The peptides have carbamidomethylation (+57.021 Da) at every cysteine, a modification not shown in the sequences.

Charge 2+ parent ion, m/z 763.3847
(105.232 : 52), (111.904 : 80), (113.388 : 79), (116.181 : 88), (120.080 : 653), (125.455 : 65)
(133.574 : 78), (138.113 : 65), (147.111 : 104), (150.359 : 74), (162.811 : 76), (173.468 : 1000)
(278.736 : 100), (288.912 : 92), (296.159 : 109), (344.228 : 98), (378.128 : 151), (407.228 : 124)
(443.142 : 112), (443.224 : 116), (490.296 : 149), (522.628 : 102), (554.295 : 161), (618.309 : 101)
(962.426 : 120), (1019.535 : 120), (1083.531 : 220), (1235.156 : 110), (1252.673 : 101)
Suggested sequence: [-17.0265]-QIAFDDSLVFM[+15.9949]LK (90%)
Elemental formula: C71H108N14O21S; Monoisotopic mass: 1524.7534 Da; Matched intensity: 42%; Bonds covered: 5 of 12; Protein match: Collagen alpha-3(VI) chain-like protein (ROHU_018803, A0A498NB91); Protein positions: 381-393; Protein's organism: Labeo rohita; Precursor neutral mass: 1524.755 Da; Order taken from the database: Q1-A3, D5-V9, M11-L12
Fragment annotation: 147.111: y1, 407.228: y3, 554.295: y4, 1083.531: y9, 296.159: b3, 443.224: b4, 490.296: y4-CH4SO, 1019.535: y9-CH4SO, 378.128: FDD internal, 120.080: immonium F

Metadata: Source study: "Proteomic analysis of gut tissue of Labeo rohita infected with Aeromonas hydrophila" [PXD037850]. Organism: Labeo rohita. Recorded for this sample: material: intestine tissue; treatment: vehicle (PBS injection); time: 48 hours post infection. The digesting enzyme was trypsin. Data were collected with HCD fragmentation on Orbitrap Fusion.